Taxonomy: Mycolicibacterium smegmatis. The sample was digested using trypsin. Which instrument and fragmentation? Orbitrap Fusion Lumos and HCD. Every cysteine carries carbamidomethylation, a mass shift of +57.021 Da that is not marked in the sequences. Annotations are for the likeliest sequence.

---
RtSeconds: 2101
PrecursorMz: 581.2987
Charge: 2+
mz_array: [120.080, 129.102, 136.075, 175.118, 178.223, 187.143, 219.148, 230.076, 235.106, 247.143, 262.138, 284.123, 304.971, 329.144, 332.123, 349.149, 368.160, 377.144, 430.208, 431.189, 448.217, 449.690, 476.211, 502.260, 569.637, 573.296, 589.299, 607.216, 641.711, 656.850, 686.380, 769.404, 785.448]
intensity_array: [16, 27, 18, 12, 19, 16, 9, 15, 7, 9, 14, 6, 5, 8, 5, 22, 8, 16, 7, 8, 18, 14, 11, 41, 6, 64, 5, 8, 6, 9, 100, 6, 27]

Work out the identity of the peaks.
* 120.080 = F immonium
* 175.118 = y1
* 219.148 = int(FV-CO)
* 230.076 = b3
* 247.143 = int(FV)
* 349.149 = a4
* 377.144 = b4
* 448.217 = a5
* 476.211 = b5
* 502.260 = y4
* 573.296 = y5
* 589.299 = b6
* 686.380 = y6
* 785.448 = y7

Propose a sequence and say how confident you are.
  GGDFVLAPTER, probability 0.99

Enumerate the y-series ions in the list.
y1, y4, y5, y6 and y7.